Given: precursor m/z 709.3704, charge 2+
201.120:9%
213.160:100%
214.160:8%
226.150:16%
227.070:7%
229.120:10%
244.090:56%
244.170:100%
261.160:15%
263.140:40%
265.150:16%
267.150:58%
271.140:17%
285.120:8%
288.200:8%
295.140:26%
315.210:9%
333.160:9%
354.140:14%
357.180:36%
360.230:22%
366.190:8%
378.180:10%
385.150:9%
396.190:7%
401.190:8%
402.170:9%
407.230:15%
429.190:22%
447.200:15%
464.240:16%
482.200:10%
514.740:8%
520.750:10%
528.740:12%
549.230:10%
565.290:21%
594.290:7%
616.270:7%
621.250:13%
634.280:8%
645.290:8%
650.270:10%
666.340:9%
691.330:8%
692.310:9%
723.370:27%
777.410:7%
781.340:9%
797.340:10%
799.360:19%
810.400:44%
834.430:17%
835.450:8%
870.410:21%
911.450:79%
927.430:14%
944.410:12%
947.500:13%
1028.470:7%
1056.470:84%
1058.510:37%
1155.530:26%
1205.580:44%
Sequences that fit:
1) VIFFTSGTTGYPK (99%)
PTMs: none | Elemental formula: C68H100N14O19 | Calculated mass: 1416.7289 Da | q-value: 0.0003 | Observed mass: 1416.726 Da | Order not shown by the fragments: V1-I2, T9-G10, P12-K13
Ion assignments:
244.170	y2
407.230	y3
565.290	y5
666.340	y6
723.370	y7
810.400	y8
911.450	y9
1058.510	y10
1205.580	y11
213.160	b2
360.230	b3
520.750	y10-H2O++
594.290	y11-H2O++
835.450	b8-H2O
378.180	FFT-H2O internal
396.190	FFT internal

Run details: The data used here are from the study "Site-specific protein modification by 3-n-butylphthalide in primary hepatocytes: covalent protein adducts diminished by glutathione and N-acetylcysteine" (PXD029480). The sample is from Rattus norvegicus. Proteins were digested with trypsin. Instrument = Q Exactive HF-X.